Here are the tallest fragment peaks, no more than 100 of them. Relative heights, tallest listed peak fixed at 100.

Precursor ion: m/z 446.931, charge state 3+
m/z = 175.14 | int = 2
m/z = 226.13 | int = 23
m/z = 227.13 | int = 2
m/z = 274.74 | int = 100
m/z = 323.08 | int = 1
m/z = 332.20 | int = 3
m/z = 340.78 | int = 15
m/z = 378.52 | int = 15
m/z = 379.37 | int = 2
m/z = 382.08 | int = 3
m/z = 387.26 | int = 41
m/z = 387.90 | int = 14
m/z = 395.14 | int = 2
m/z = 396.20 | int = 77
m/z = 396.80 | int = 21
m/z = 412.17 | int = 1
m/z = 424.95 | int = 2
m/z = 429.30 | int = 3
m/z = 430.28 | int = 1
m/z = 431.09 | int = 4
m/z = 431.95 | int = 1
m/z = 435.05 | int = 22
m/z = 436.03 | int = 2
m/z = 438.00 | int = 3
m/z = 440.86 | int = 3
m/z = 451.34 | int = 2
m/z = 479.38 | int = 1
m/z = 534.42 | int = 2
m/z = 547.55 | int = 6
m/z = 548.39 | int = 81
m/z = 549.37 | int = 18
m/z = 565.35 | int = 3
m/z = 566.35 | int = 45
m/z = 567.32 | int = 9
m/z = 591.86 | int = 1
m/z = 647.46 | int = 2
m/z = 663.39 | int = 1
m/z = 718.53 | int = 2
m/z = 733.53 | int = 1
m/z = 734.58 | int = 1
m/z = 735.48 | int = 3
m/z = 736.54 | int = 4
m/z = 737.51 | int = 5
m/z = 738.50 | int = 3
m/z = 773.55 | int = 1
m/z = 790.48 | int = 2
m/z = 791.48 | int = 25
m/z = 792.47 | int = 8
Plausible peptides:
1. [TMTpro]-SSSPQPK[TMTpro] [0.95]
Modified residues: a TMTpro tag on the N-terminus and a TMTpro tag on K7 | Calculated mass: 1337.7800 Da | Intensity explained: 74% | Backbone bonds with an ion: 5 of 6 | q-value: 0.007 | Measured neutral mass: 1337.771 Da | Order not fixed by the main ion series: S1-S2
Peaks accounted for: 226.13 y1^2; 548.39 y2; 274.74 y2^2; 387.26 y4^2; 431.09 y5^2; 566.35 b3; 332.20 b4^2; 791.48 b5; 396.20 b5^2; 549.37 y2 iso1; 567.32 b3 iso1; 792.47 b5 iso1

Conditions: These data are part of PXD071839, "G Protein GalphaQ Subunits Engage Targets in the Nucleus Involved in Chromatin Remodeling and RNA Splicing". Species sampled: Homo sapiens. Recorded for this sample: strain: HEK293A; material: cells; extract: streptavidin pulldown of biotinylated proteins; multiplexed conditions: Galphaq(Q209L)-TurboID, Galphaq(wild type)-TurboID, TurboID-CaaX control. The protein sample was treated with trypsin for digestion. Fragmentation was carried out by CID, with Orbitrap Fusion as the instrument. Fragments were measured at unit resolution, so match them within 0.5 m/z.